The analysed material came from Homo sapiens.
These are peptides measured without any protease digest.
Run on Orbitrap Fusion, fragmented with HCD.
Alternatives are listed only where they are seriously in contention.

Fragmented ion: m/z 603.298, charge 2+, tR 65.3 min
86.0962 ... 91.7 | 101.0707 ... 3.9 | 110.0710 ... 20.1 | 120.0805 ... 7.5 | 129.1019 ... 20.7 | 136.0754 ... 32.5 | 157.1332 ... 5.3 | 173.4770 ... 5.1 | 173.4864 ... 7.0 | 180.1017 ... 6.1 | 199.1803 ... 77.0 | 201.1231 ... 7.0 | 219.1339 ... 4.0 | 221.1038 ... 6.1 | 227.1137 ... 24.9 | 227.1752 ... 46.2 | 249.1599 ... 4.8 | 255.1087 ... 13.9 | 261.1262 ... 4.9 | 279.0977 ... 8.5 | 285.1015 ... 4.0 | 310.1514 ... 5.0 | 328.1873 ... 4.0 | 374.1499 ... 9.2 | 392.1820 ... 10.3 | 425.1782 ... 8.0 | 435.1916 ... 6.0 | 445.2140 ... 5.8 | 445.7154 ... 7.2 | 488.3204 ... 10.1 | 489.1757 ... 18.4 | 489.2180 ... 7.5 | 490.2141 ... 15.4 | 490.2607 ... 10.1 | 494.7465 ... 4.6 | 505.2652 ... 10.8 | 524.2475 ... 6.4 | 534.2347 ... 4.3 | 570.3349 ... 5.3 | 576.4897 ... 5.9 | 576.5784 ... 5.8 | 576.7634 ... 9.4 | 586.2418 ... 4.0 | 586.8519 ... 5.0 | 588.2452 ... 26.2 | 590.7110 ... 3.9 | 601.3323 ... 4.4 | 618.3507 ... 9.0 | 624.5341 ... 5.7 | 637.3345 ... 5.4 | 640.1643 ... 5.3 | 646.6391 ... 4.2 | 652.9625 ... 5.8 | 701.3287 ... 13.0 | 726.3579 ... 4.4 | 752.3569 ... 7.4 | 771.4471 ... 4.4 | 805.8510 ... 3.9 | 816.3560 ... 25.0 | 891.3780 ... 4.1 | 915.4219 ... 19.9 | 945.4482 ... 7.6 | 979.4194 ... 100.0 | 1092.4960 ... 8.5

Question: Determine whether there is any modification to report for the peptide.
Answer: Modified: yes (oxidation on M8).

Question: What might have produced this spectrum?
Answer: IIYDIVDM(+15.99)HA
Conf.: 0.99
Alternatives: none

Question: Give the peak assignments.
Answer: 86.0962 imm(L/I), 110.0710 imm(H), 136.0754 imm(Y), 199.1803 a2, 227.1137 y2, 227.1752 b2, 279.0977 int(YD), 285.1015 int(M(+15.99)H), 310.1514 y3-CH4SO, 328.1873 int(DIV), 374.1499 y3, 392.1820 int(IYD), 425.1782 y4-CH4SO, 489.1757 y4, 490.2141 y8 2+, 505.2652 b4, 524.2475 y5-CH4SO, 588.2452 y5, 618.3507 b5, 637.3345 y6-CH4SO, 701.3287 y6, 752.3569 y7-CH4SO, 816.3560 y7, 915.4219 y8-CH4SO, 979.4194 y8, 1092.4960 y9